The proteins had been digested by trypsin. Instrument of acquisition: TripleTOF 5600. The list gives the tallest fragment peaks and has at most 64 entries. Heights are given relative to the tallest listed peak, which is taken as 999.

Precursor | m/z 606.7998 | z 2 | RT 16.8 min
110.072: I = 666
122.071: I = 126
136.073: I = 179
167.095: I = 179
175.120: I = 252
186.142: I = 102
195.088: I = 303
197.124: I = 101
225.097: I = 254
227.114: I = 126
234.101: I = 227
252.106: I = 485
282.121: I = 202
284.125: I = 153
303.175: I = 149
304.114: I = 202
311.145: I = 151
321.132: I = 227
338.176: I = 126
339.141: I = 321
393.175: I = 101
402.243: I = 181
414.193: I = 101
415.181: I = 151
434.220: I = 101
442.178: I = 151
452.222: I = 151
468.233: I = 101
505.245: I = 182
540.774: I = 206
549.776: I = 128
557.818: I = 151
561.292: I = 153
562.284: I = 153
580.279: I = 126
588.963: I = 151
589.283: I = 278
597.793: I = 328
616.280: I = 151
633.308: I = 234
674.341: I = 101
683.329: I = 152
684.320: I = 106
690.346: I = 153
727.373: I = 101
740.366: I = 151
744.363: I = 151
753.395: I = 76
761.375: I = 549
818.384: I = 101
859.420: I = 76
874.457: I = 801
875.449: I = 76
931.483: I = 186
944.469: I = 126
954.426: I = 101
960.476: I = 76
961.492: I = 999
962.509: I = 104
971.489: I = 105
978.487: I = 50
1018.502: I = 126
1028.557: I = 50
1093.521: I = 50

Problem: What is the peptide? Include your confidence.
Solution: GGHSLQQCVQR, 0.99

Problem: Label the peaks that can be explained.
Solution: 110.07 -> imm. H, 175.12 -> y1, 195.09 -> int GH, 225.10 -> int HS, 234.10 -> b3-H2O, 252.11 -> b3, 282.12 -> int GHS, 303.18 -> y2, 311.15 -> a4, 321.13 -> b4-H2O, 339.14 -> b4, 402.24 -> y3, 434.22 -> b5-H2O, 452.22 -> b5, 540.77 -> y9-H2O²⁺, 549.78 -> y9²⁺, 562.28 -> b6-H2O, 580.28 -> b6, 597.79 -> precursor-H2O²⁺, 616.28 -> y5-NH3, 633.31 -> y5, 761.38 -> y6, 874.46 -> y7, 944.47 -> y8-NH3, 961.49 -> y8